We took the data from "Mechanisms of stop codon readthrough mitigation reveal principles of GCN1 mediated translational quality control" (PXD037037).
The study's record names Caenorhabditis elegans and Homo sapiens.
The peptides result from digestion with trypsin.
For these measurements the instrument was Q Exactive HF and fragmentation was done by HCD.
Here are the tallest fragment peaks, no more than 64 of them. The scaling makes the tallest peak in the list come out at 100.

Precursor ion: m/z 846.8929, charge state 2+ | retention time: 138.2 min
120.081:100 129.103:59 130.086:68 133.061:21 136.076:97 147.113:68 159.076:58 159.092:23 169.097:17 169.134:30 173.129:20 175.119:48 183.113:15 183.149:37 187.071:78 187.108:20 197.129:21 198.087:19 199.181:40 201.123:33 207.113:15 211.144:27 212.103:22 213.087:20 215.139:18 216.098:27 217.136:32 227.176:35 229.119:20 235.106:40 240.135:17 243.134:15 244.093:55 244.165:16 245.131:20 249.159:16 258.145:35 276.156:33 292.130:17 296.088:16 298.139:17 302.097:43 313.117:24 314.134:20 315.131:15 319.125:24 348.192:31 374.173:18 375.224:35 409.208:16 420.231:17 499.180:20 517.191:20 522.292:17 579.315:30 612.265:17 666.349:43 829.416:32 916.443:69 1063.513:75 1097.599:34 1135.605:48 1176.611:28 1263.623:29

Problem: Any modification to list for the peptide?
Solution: No reportable modification.

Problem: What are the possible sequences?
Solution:
1. DADQSLFSYSGFVEK: 99%

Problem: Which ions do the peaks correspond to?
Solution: Imm-F = 120.08 | y1-H2O = 129.10 | y1-NH3 = 130.09 | Imm-Y = 136.08 | y1 = 147.11 | a2 = 159.08 | int SL-CO = 173.13 | int SL-H2O = 183.11 | b2 = 187.07 | int QS-H2O = 198.09 | int SL = 201.12 | int FS-CO = 207.11 | int QS = 216.10 | int VE = 229.12 | int FS = 235.11 | int DQ = 244.09 | y2-H2O = 258.15 | y2 = 276.16 | int SGF = 292.13 | b3 = 302.10 | int ADQ = 315.13 | int SLF = 348.19 | y3 = 375.22 | b5-H2O = 499.18 | b5 = 517.19 | y4 = 522.29 | y5 = 579.32 | b6-H2O = 612.27 | y6 = 666.35 | y7 = 829.42 | y8 = 916.44 | y9 = 1063.51 | y11 = 1263.62